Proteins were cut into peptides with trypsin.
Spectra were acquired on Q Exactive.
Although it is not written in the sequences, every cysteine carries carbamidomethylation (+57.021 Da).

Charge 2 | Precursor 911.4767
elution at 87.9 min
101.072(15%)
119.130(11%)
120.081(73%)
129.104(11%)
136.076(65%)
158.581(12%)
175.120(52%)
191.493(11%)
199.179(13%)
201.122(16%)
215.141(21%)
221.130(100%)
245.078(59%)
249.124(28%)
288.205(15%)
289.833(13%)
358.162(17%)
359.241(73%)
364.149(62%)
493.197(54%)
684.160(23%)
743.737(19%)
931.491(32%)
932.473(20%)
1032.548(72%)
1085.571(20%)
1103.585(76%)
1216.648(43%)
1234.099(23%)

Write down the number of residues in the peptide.
Number of residues: 16.

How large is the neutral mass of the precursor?
M = (m/z − 1.00728) × 2 = 1820.939 Da.

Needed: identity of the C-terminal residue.
Arginine, symbol R.

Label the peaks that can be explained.
* 175.120 = y1 +R
* 288.205 = y2 +L
* 359.241 = y3 +A
* 931.491 = y8
* 1032.548 = y9 +T
* 1103.585 = y10 +A
* 1216.648 = y11 +L
* 249.124 = b2 +TF
* 364.149 = b3 +D
* 493.197 = b4 +E
* 1085.571 = y10-H2O
* 221.130 = a2
* 201.122 = int TV
* 245.078 = int DE
* 358.162 = int DEI
* 120.081 = imm. F

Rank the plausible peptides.
TFDEILATWTVADALR
Probability correct: 99%
Competing matches: none close

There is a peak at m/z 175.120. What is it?
m/z 175.120 = y1; the last residue (R), charge 1+.

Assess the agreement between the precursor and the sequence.
The m/z calculates to 911.4727, so the error is +4.4 ppm.